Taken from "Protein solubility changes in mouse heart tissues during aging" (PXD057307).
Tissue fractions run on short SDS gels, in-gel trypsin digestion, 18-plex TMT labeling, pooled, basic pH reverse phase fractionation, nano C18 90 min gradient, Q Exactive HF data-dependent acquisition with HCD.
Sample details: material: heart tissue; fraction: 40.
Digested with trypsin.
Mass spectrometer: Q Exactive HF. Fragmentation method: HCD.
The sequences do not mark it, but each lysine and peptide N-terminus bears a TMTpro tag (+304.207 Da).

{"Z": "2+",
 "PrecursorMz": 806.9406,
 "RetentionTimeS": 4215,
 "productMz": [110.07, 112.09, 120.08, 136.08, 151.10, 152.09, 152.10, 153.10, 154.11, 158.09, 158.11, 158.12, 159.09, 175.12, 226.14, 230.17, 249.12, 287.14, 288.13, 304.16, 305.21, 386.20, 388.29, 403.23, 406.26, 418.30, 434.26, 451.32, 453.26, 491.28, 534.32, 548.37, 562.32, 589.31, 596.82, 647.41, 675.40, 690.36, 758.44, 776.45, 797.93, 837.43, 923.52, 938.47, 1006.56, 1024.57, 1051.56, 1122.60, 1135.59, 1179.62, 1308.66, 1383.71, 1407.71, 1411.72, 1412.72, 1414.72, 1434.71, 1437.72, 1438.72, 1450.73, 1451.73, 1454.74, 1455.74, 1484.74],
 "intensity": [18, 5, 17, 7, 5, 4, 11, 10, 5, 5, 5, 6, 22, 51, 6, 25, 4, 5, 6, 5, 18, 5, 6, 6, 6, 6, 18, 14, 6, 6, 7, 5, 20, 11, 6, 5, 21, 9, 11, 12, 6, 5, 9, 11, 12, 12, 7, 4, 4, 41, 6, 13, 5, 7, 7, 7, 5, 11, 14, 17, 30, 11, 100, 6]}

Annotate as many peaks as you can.
- y_1, 175.12
- y_2, 304.16
- y_3, 403.23
- y_4, 589.31
- y_5, 690.36
- y_6, 837.43
- y_7, 938.47
- y_8, 1051.56
- y_9, 1122.60
- y_10, 1179.62
- b_1, 434.26
- b_2, 491.28
- b_3, 562.32
- b_4, 675.40
- b_5, 776.45
- b_6, 923.52
- b_7, 1024.57
- y_1-NH3, 158.09
- y_2-NH3, 287.14
- y_3-NH3, 386.20
- b_5-H2O, 758.44
- b_7-H2O, 1006.56
- a_1, 406.26
- a_3, 534.32
- a_4, 647.41
- precursor-H2O++, 797.93
- internal-TF, 249.12
- internal-TW, 288.13
- Imm-R-NH3, 112.09
- Imm-F, 120.08
- Imm-W, 159.09
- tag ion, 305.21

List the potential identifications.
EGAITFTWVER, confident, 99%

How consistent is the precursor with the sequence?
The m/z calculates to 806.9364, so the error is +5.3 ppm.

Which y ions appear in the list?
y1, y2, y3, y4, y5, y6, y7, y8, y9 and y10.

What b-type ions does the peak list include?
b1, b2, b3, b4, b5, b6 and b7.